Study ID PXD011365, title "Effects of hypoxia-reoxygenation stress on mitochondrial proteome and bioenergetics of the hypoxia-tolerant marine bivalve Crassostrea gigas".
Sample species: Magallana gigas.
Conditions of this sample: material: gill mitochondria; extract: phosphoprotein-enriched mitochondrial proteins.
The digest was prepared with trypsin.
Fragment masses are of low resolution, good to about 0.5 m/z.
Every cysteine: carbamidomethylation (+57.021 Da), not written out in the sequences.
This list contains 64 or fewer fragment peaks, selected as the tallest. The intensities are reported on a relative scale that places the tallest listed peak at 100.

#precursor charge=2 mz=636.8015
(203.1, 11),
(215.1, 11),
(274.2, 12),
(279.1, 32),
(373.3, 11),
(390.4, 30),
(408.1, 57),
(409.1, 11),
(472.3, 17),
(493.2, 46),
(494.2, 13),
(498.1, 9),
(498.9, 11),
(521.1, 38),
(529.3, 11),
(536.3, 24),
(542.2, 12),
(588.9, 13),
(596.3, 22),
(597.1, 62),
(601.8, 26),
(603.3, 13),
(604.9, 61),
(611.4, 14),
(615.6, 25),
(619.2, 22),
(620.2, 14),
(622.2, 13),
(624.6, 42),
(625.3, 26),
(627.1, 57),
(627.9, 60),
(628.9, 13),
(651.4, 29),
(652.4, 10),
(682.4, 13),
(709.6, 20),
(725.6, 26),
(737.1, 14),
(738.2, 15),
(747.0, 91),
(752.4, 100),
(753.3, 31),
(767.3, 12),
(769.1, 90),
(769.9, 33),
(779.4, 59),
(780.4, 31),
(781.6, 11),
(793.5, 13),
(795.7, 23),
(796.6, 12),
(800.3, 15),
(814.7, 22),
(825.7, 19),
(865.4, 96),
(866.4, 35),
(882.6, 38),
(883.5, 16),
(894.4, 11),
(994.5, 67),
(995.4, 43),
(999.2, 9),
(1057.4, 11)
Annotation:
274.2: y2
279.1: b2
373.3: y3
408.1: b3
409.1: b3 iso1
493.2: a4
521.1: b4
536.3: y4
622.2: b5
627.9: p-18^2+
651.4: y5
652.4: y5 iso1
737.1: b6
752.4: y6
753.3: y6 iso1
865.4: y7
866.4: y7 iso1
994.5: y8
995.4: y8 iso1
Sequence: M[Oxidation]MEITDYVVR [65%] / MM[Oxidation]EITDYVVR [35%]